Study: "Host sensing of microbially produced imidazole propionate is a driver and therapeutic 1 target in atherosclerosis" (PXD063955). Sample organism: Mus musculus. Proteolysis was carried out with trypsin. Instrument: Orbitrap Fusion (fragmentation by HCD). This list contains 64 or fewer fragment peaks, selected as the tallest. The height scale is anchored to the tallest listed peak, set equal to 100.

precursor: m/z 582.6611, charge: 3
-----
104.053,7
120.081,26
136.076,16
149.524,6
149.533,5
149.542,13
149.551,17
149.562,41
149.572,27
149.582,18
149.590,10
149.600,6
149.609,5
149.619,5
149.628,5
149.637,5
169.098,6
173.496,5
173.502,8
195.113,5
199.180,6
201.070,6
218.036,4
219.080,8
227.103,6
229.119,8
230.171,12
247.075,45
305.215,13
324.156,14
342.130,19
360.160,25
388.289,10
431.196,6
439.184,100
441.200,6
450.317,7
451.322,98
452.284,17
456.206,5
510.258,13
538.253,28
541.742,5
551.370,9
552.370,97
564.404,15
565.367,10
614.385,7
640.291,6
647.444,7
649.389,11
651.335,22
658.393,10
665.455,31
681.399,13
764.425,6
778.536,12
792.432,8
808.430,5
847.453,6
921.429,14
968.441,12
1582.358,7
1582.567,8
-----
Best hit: MDLAPPEDVLLTK(tmtpro)
Chance of being right: 99%
Mods: a TMTpro tag on K13
Monoisotopic mass: 1744.9606 Da
Precursor mass error: +0.5 ppm
Intensity explained: 56%
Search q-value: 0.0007
Taxon: Mus musculus
Marked peaks: [(104.053, "imm(M)"), (219.080, "a2+"), (247.075, "b2+"), (305.215, "tag ion"), (324.156, "int. PPE"), (342.130, "int. PED"), (360.160, "b3+"), (431.196, "b4+"), (439.184, "int. PPED"), (441.200, "int. PEDV"), (451.322, "y1+"), (538.253, "int. PPEDV"), (552.370, "y2+"), (647.444, "y3-H2O+"), (649.389, "y9-H2O++"), (651.335, "int. PPEDVL"), (658.393, "y9++"), (665.455, "y3+"), (778.536, "y4+"), (968.441, "b9+")]